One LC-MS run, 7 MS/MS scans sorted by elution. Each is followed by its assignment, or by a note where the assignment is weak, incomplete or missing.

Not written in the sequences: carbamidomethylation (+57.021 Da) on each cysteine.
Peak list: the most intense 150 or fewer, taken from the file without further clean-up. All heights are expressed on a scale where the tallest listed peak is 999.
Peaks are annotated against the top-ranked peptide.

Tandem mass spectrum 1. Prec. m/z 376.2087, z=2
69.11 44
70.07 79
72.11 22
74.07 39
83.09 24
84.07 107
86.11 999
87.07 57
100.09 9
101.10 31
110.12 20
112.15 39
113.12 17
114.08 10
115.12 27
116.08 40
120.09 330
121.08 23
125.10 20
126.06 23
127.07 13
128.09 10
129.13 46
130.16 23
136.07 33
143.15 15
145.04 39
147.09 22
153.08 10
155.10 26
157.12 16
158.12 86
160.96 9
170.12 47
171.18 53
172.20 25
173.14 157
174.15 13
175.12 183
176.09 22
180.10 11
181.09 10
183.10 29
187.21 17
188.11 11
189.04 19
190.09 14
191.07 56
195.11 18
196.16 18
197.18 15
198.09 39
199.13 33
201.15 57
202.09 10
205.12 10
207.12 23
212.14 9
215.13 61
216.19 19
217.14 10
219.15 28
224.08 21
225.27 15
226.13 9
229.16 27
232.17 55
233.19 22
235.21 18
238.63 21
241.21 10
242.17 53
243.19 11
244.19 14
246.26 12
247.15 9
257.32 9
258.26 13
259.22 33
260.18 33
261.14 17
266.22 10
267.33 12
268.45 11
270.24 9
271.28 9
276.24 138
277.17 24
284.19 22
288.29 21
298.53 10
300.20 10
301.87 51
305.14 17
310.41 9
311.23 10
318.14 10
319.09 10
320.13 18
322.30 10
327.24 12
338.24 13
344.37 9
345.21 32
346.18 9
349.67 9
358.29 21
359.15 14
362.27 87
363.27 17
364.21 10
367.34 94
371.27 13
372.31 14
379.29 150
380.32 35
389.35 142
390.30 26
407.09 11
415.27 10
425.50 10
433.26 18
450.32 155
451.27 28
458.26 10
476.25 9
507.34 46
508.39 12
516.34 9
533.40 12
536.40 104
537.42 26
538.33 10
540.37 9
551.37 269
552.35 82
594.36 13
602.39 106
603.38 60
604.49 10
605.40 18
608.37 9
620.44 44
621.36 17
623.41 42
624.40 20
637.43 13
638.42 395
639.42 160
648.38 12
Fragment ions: 120.09 imm. F, 158.12 y(1)-NH3, 173.14 a(2), 175.12 y(1), 183.10 b(2)-H2O, 201.15 b(2), 232.17 y(2), 276.24 y(5)²⁺, 284.19 b(3)-H2O, 362.27 y(3)-NH3, 363.27 y(3)-NH3 iso1, 367.34 precursor-H2O²⁺, 379.29 y(3), 380.32 y(3) iso1, 450.32 y(4), 451.27 y(4) iso1, 551.37 y(5), 552.35 y(5) iso1, 620.44 y(6)-H2O, 621.36 y(6)-H2O iso1, 638.42 y(6), 639.42 y(6) iso1
Candidate peptides:
* ISTAFGR (90%)
Mods: none | Formula: C33H54N10O10 | Organism: Toxoplasma gondii

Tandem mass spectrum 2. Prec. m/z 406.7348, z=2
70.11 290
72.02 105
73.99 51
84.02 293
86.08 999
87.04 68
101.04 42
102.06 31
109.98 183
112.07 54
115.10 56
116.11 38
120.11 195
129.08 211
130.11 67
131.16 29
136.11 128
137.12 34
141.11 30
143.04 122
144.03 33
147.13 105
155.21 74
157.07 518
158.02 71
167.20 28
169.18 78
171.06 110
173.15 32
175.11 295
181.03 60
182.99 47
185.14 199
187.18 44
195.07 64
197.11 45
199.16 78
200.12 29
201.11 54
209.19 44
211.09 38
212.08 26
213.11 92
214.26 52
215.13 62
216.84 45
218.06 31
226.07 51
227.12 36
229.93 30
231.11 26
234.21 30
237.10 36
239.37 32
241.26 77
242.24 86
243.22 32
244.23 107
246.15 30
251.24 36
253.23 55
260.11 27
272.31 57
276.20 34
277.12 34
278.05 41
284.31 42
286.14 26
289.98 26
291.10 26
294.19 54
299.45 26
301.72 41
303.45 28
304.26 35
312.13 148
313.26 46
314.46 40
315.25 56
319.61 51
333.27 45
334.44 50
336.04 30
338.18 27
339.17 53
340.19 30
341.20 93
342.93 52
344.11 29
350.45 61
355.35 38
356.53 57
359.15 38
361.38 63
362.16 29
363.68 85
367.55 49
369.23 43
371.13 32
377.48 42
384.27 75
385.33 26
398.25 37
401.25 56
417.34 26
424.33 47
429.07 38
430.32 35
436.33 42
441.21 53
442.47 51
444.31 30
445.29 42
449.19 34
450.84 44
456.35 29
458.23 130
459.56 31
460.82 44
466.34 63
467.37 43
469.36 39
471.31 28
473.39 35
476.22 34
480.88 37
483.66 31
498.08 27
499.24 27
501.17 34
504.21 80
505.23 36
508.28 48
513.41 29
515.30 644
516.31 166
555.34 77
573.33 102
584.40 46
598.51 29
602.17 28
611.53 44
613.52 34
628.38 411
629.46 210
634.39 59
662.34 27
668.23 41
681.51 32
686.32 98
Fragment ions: 70.11 imm. P, 86.08 imm. L/I, 157.07 a(2) or y(1)-H2O, 175.11 y(1), 185.14 b(2), 304.26 y(2), 401.25 y(3), 458.23 y(4), 515.30 y(5), 516.31 y(5) iso1, 628.38 y(6), 629.46 y(6) iso1
Candidate peptides:
* ALLGGPER (80%)

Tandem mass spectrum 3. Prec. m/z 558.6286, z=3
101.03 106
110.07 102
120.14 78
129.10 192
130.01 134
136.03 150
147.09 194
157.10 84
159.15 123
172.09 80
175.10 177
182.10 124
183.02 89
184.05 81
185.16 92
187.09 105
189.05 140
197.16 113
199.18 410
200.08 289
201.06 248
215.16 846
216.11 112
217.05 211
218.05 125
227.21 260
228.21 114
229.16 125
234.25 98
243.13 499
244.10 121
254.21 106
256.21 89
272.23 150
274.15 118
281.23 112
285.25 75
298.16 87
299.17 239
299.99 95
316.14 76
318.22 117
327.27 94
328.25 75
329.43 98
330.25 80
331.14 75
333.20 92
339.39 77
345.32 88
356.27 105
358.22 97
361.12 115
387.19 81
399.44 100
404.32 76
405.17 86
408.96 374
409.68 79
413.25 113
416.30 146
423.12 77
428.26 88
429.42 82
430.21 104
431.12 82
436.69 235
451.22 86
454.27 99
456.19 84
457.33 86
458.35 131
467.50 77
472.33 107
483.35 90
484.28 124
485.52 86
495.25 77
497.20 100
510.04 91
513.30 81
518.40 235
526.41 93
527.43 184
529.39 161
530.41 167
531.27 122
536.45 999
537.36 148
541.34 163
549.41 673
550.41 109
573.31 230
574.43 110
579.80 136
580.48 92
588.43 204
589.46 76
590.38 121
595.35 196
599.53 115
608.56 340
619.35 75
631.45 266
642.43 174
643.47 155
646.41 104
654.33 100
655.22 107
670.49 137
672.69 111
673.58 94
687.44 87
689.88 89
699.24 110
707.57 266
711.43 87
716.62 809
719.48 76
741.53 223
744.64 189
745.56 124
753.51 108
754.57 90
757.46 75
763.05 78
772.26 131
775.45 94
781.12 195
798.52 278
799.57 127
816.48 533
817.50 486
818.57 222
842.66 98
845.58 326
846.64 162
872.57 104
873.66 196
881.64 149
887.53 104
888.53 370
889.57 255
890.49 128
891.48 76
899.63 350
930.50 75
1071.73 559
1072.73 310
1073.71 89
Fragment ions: no assignments
Candidate peptides: not identified

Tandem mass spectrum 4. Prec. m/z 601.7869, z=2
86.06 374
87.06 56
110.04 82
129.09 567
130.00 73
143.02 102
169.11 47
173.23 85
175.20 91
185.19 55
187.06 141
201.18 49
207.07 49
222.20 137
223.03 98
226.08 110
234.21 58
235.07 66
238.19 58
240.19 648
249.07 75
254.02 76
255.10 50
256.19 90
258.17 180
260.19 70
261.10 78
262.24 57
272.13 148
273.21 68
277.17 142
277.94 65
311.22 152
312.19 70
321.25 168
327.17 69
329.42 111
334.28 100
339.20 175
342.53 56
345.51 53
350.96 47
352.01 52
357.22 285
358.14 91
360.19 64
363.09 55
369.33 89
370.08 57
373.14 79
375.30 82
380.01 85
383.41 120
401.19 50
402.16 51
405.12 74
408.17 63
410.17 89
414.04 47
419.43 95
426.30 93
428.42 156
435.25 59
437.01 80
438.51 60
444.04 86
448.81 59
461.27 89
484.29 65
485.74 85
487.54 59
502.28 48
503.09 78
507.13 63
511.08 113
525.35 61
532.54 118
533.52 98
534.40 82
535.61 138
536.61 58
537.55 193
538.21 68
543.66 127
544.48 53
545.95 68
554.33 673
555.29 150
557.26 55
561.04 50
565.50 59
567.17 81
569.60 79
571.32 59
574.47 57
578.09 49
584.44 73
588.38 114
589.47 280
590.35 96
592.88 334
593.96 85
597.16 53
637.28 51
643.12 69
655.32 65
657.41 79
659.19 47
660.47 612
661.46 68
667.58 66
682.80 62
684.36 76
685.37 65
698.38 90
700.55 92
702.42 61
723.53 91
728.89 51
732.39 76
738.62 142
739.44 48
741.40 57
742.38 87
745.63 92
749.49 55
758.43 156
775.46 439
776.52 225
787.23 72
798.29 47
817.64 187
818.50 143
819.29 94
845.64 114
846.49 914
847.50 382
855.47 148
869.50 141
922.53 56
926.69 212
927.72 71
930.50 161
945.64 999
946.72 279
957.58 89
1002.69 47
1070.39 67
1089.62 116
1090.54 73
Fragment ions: 86.06 imm. L/I, 175.20 y(1), 240.19 b(2)-H2O, 258.17 b(2), 339.20 b(3)-H2O, 357.22 b(3), 358.14 b(3) iso1, 525.35 b(5)-H2O, 592.88 precursor-H2O²⁺, 655.32 b(6)-NH3, 660.47 y(5), 661.46 y(5) iso1, 846.49 y(7), 847.50 y(7) iso1, 945.64 y(8), 946.72 y(8) iso1
Candidate peptides:
* QEVEGEDQIR (60%)
* M[Oxidation]EGMALPAPNR (20%)
More than one peptide fits the precursor and some of the fragments.

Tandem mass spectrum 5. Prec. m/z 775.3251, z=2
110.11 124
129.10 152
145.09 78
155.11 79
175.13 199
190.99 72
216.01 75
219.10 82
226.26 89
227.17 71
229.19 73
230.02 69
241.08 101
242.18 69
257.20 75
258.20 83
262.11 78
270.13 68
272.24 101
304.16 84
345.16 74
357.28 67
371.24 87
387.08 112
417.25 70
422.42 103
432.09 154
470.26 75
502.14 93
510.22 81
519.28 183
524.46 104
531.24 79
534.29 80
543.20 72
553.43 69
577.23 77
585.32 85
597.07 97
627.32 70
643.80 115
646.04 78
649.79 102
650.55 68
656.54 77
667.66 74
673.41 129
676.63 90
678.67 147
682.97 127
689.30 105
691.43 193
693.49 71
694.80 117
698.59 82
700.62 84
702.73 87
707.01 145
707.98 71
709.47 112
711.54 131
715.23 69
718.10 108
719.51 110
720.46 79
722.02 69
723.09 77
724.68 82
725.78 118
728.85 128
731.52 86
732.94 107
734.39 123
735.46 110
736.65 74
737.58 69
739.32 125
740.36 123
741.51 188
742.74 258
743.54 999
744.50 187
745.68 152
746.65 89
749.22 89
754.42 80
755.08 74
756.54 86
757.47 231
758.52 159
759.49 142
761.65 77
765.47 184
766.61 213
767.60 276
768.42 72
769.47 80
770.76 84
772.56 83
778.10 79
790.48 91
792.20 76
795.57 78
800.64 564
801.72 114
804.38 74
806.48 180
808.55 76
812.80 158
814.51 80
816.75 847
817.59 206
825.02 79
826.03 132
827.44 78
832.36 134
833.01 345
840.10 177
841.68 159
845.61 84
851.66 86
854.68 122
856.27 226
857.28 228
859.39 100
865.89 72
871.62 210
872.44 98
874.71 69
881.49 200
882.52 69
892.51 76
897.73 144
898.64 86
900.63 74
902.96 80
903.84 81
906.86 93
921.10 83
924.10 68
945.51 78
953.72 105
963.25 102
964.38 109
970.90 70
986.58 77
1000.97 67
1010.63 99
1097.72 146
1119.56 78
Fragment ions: 175.13 y(1), 190.99 a(2), 219.10 b(2), 432.09 y(3), 519.28 y(4), 597.07 b(6), 719.51 y(6), 766.61 precursor-H2O²⁺, 806.48 y(7), 1010.63 y(9), 1097.72 y(10)
Candidate peptides:
* M[Oxidation]ASM[Oxidation]SGFSSLSPCR (85%)
Mods: oxidation on M1 and oxidation on M4 | Formula: C61H100N18O23S3 | Organism: Toxoplasma gondii

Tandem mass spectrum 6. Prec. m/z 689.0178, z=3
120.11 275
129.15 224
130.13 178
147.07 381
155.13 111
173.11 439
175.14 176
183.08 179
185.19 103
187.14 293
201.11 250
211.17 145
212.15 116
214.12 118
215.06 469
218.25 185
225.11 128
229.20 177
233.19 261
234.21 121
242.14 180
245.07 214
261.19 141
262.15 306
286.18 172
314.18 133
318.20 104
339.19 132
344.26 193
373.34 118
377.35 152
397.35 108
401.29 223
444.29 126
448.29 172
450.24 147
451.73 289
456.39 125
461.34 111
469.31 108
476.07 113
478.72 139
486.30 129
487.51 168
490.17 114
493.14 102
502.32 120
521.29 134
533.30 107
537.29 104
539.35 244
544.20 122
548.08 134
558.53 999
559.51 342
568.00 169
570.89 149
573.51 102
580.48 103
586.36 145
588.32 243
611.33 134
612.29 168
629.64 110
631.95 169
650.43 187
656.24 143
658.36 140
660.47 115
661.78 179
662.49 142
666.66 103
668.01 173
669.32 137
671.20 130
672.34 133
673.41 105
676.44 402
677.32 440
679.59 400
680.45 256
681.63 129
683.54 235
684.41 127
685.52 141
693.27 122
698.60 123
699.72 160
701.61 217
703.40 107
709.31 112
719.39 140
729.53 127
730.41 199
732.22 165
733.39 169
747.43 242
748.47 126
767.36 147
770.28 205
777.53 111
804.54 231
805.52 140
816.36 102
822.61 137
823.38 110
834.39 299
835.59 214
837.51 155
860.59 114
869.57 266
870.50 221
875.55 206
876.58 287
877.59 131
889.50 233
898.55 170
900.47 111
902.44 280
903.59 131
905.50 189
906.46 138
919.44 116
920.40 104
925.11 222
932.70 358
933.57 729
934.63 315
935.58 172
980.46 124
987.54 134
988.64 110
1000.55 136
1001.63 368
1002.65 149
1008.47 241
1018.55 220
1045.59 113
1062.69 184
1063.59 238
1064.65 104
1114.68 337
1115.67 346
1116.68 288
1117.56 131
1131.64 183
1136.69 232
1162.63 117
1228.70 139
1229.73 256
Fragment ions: no assignments
Candidate peptides: unassigned

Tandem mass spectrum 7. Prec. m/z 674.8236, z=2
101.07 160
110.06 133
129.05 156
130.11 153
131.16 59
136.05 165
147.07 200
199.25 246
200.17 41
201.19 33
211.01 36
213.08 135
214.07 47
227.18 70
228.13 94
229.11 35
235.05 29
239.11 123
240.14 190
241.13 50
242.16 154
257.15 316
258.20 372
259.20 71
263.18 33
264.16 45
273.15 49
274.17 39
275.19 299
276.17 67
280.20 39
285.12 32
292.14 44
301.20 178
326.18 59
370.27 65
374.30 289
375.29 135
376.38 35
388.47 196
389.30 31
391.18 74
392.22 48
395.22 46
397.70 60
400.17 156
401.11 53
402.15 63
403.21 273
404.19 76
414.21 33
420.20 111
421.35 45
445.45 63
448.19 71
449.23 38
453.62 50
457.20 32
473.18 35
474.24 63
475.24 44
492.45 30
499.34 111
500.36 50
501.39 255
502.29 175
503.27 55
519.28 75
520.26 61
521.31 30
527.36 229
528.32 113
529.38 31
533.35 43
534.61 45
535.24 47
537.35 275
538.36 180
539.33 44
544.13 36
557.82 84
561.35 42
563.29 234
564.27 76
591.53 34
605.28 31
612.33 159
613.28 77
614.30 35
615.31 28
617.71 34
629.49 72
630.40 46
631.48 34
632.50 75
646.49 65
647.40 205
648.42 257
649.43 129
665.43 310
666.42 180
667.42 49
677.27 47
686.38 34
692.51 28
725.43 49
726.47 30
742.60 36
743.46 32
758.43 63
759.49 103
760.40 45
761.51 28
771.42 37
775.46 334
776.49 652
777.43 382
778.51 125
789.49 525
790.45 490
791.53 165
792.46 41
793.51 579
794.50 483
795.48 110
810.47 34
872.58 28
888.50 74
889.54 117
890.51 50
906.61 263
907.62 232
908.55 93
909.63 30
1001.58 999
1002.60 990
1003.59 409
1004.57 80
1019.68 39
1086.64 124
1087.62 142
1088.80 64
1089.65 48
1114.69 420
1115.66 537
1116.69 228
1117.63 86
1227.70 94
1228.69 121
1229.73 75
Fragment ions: no assignments
Candidate peptides: unidentified

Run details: Taxon: Toxoplasma gondii. Protease for the digest: trypsin. Spectrometer: Orbitrap Eclipse. MS2 resolution: low (0.5 m/z tolerance).